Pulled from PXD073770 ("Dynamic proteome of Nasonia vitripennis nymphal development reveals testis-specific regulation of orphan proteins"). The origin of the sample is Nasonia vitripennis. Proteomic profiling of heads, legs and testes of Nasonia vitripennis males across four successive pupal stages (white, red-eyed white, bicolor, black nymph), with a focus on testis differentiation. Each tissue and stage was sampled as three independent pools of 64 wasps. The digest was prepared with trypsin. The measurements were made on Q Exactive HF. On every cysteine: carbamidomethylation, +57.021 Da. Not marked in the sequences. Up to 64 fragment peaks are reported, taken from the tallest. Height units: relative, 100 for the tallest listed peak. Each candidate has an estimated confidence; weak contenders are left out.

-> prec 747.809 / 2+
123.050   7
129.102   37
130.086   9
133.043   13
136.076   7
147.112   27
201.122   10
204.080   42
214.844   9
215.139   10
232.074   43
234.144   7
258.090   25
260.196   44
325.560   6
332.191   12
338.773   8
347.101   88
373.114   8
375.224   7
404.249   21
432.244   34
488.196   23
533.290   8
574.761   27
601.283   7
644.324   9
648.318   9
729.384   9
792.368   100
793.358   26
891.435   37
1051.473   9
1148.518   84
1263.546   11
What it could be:
#1 CADPCVGSCGVNAK, very strong
Modifications: only the fixed ones; Molecular formula: C57H95N19O22S3; Calculated mass: 1493.6061 Da; Cleavages seen: 8 of 13; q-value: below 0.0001; Source protein: Dumpy (A0A7M7QVF9); Taxon: Nasonia vitripennis; Observed mass: 1493.603 Da
Explained peaks: y1-H2O at 129.102 | y1-NH3 at 130.086 | a1 at 133.043 | y1 at 147.112 | y2-NH3 at 201.122 | a2 at 204.080 | b2 at 232.074 | int PC at 258.090 | y3 at 332.191 | b3 at 347.101 | y11 2+ at 574.761 | y6 at 648.318 | y8 at 792.368 | y9 at 891.435 | y10 at 1051.473 | y11 at 1148.518 | y12 at 1263.546